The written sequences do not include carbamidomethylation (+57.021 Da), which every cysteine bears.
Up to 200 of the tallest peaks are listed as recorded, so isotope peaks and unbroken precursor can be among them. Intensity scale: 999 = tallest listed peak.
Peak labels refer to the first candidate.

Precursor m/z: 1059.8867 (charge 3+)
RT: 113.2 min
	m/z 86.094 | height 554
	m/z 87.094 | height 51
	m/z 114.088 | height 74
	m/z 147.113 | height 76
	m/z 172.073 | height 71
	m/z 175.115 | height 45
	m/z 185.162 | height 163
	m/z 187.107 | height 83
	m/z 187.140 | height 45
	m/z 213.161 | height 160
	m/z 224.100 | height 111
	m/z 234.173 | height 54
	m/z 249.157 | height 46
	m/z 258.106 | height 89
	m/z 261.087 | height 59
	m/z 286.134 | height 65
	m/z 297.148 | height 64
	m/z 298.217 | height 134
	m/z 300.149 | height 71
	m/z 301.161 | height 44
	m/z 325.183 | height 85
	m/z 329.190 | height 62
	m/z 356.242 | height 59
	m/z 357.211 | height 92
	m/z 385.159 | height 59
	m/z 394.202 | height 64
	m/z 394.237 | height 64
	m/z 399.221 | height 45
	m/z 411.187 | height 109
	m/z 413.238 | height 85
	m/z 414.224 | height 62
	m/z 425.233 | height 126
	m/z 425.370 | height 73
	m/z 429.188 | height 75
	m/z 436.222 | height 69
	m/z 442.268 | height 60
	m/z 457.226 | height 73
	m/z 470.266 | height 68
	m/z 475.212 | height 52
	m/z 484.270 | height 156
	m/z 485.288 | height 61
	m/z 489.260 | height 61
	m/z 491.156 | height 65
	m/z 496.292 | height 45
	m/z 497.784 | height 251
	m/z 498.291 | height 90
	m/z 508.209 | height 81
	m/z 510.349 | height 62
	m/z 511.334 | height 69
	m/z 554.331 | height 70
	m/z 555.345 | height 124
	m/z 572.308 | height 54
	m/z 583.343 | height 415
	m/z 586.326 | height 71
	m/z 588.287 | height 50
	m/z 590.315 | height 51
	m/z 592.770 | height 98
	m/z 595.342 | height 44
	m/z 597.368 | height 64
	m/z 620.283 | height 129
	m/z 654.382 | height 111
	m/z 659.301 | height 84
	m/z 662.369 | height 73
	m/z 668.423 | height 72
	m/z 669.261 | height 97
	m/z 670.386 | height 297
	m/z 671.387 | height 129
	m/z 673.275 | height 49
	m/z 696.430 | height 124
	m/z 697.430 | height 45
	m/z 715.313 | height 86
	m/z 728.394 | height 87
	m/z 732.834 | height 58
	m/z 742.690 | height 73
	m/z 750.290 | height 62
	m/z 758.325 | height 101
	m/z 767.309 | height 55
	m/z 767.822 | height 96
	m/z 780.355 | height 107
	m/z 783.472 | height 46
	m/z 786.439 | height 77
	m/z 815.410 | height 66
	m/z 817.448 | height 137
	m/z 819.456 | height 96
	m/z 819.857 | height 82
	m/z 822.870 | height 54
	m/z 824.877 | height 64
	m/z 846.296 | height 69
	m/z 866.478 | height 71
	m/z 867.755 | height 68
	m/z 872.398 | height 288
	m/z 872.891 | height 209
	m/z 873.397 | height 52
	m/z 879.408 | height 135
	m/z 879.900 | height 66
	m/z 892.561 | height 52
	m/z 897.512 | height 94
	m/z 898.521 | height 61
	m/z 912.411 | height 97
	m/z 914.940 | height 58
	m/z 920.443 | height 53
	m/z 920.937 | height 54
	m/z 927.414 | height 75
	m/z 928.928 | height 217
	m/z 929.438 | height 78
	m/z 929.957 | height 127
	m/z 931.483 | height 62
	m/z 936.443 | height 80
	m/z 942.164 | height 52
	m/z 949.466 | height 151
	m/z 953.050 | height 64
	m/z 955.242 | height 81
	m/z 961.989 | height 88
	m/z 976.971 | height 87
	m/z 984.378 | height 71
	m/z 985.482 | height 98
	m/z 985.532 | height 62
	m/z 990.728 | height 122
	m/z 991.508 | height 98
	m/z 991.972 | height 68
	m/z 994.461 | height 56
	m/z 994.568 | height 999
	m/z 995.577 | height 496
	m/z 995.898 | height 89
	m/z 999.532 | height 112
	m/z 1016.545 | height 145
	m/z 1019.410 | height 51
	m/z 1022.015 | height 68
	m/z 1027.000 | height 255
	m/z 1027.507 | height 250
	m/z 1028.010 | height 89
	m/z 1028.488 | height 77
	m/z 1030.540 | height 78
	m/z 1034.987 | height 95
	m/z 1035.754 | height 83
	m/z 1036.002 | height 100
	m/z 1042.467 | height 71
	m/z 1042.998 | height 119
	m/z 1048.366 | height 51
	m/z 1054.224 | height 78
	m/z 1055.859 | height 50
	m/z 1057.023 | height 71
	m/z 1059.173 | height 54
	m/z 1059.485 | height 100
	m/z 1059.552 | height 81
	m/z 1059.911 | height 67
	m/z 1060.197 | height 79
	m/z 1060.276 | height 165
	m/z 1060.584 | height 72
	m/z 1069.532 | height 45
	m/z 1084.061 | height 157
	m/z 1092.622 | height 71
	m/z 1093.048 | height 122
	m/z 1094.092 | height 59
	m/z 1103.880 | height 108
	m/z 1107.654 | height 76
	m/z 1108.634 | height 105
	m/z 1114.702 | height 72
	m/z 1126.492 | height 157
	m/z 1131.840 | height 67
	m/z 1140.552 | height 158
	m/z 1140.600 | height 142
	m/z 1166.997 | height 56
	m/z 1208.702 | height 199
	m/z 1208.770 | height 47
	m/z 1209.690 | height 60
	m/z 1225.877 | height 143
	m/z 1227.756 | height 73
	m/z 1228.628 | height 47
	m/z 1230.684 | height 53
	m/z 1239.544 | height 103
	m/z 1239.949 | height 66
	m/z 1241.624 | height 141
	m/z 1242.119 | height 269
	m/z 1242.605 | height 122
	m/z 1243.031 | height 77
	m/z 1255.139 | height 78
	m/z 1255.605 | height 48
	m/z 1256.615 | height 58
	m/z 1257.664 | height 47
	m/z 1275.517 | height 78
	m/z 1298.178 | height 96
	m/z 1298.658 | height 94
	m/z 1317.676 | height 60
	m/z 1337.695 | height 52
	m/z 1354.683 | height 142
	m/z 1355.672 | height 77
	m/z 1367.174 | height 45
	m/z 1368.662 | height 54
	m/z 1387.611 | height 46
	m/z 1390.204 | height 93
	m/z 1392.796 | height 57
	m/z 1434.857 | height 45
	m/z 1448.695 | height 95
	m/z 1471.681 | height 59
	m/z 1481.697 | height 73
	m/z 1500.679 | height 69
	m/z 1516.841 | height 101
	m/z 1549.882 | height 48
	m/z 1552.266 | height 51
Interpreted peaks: y1 (147.113) | y7 (670.386) | y10 (897.512) | y11 (994.568) | y11++ (497.784) | y12 (1107.654) | y12++ (554.331) | y13 (1208.702) | y15 (1434.857) | y16++ (786.439) | y22++ (1140.600) | y24++ (1241.624) | y25++ (1298.178) | y26++ (1354.683) | y27++ (1390.204) | b2 (213.161) | b4 (399.221) | b5 (470.266) | b6 (583.343) | b7 (696.430) | b8 (783.472) | y3-NH3 (357.211) | b12-H2O (1255.605) | a2 (185.162) | a5 (442.268) | parent-NH3+++ (1054.224) | internal ADA (258.106) | internal DALI (413.238) | internal DCSQ (491.156) | imm L/I (86.094) | y7 13C (671.387) | b7 13C (697.430) | y10 13C (898.521) | y11 13C (995.577) | y24++ 13C (1242.119) | b12-H2O 13C (1256.615)
Peptide call: IVADALISDCSQSVFDLITLPGGIPGAANLK with a sodium ion in place of a proton (+21.982 Da); the site is not settled
Chance of being right: 40%
Alternative assignments: none
Measured neutral mass: 3176.638 Da

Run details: Sample species: Morus alba. Experimental condition: material: suspension culture cells; extract: total protein, phenol extraction, tryptic digest; time: 72 h. Proteolytic enzyme: trypsin. Fragmentation was carried out by CID, with 6550 iFunnel Q-TOF LC/MS as the instrument.